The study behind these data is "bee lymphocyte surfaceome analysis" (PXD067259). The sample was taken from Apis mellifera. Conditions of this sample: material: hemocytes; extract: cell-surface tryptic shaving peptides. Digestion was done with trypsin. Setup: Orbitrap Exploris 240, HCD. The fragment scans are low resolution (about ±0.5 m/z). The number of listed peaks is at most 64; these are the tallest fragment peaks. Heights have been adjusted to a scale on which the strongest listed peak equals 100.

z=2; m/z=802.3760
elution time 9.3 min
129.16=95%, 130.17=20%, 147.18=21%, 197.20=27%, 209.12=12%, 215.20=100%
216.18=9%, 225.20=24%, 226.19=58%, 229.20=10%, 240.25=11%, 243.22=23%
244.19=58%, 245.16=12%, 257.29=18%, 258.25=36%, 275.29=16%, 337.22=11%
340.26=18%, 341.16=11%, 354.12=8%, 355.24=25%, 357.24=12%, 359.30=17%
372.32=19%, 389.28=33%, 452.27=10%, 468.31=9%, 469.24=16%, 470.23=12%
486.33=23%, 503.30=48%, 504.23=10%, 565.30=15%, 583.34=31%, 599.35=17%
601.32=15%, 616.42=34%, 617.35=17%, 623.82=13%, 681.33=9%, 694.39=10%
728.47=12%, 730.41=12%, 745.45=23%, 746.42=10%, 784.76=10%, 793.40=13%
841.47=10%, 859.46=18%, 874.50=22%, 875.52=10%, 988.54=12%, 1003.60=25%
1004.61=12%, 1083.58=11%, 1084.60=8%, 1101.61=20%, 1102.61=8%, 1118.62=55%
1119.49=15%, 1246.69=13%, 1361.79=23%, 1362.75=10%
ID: EIDKDEEELNNQK, secure
Modified residues: none; Precursor error: +0.1 ppm; Backbone bonds with an ion: 11 of 12; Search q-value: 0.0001; Organism: Apis mellifera; Precursor neutral mass: 1602.737 Da; Order taken from the database: E1-I2
Peak identities: a2 = 215.20 | y1-H2O = 129.16 | y9 = 1118.62 | y4 = 503.30 | y2-NH3 = 258.25 | y5 = 616.42 | y3 = 389.28 | b5-H2O = 583.34 | y8 = 1003.60 | b2-H2O = 225.20 | y6 = 745.45 | b4 = 486.33 | y11 = 1361.79 | b2 = 243.22 | y7 = 874.50 | y1 = 147.18 | b9 = 1101.61 | y2-H2O = 257.29 | b7 = 859.46 | b3-H2O = 340.26 | y5-NH3 = 599.35 | y5 13C = 617.35 | y2 = 275.29 | b4-NH3 = 469.24 | b5 = 601.32 | y9 13C = 1119.49 | y10 = 1246.69 | precursor-H2O++ = 793.40 | y10++ = 623.82 | y6-NH3 = 728.47 | b6 = 730.41 | b8 = 988.54 | y8 13C = 1004.61 | b9-H2O = 1083.58 | y6 13C = 746.42 | b7-H2O = 841.47 | y4 13C = 504.23 | y11 13C = 1362.75 | y7 13C = 875.52 | y11++ = 681.33 | b4-H2O = 468.31 | b9-H2O 13C = 1084.60 | b9 13C = 1102.61